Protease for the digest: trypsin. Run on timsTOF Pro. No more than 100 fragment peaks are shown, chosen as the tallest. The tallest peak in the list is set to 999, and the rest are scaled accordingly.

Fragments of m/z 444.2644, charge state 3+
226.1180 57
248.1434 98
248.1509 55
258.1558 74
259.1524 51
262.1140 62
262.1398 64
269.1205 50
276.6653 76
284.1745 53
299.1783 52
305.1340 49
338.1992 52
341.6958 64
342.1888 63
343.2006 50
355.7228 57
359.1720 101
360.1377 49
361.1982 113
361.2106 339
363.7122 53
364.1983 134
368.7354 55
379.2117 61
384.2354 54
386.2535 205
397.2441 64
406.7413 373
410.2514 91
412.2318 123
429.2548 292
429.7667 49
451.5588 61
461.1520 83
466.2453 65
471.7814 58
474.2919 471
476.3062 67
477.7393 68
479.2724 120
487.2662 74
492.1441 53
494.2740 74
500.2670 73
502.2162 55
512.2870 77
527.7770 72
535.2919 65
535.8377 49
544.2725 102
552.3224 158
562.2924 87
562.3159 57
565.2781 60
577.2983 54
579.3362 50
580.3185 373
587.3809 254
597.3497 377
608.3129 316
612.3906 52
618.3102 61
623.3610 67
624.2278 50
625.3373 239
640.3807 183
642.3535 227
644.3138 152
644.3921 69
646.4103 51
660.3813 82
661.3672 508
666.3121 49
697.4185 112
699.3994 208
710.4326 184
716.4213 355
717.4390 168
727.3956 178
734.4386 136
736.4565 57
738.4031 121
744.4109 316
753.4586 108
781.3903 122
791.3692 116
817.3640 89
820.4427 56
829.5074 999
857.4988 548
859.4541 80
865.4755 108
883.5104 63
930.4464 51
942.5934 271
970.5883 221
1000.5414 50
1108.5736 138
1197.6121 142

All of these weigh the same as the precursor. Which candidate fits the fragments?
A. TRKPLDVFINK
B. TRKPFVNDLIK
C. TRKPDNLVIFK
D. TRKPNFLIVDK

D = TRKPNFLIVDK.

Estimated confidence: very high
Marked peaks: 262.1398 is y2, 361.2106 is y3, 474.2919 is y4, 587.3809 is y5, 734.4386 is y6, 258.1558 is b2, 386.2535 is b3, 597.3497 is b5, 299.1783 is b5++, 744.4109 is b6, 857.4988 is b7, 429.2548 is b7++, 970.5883 is b8, 343.2006 is y3-H2O, 716.4213 is y6-H2O, 579.3362 is b5-H2O, 580.3185 is b5-NH3, 727.3956 is b6-NH3, 363.7122 is b6-H2O++, 364.1983 is b6-NH3++, 829.5074 is a7, 942.5934 is a8, 359.1720 is PNF internal, 487.2662 is KPNF internal